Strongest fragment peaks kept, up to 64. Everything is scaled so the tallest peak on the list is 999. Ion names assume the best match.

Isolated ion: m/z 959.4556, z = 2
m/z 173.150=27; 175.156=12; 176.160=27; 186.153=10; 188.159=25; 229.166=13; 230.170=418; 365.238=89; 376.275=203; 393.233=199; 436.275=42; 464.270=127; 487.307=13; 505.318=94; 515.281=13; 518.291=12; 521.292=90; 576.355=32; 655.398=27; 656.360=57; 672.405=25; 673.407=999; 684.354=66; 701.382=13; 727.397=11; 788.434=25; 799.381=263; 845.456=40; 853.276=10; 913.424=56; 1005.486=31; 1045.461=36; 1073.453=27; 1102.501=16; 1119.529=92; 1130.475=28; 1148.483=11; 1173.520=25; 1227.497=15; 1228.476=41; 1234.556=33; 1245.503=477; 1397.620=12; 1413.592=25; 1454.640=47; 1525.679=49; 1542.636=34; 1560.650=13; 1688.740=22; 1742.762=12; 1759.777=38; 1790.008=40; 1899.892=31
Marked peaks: y1+ = 376.275 | y2+ = 505.318 | y3+ = 576.355 | y4+ = 673.407 | y5+ = 788.434 | y6+ = 845.456 | y7+ = 1005.486 | y8+ = 1119.529 | y9+ = 1234.556 | y10+ = 1397.620 | y11+ = 1454.640 | y12+ = 1525.679 | b1+ = 393.233 | b2+ = 464.270 | b3+ = 521.292 | b4+ = 684.354 | b5+ = 799.381 | b6+ = 913.424 | b7+ = 1073.453 | b8+ = 1130.475 | b9+ = 1245.503 | b11+ = 1413.592 | b12+ = 1542.636 | y2-H2O+ = 487.307 | y4-H2O+ = 655.398 | y8-NH3+ = 1102.501 | b9-H2O+ = 1227.497 | b9-NH3+ = 1228.476 | a1+ = 365.238 | a2+ = 436.275 | a4+ = 656.360 | a7+ = 1045.461 | tag ion = 230.170
ID: [+229.1629]-YAGYDNC[+57.0215]GDPAEK[+229.1629]
Probability correct: 99%
Molecular formula: C77[13C]8H126N18[15N]2O28S | Calculated mass: 1916.8980 Da | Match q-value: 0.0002 | Residues whose order the peaks leave open: none

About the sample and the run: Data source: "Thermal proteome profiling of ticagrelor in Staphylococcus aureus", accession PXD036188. Sample organism: Staphylococcus aureus. Enzyme: trypsin. Analysis was carried out on Q Exactive.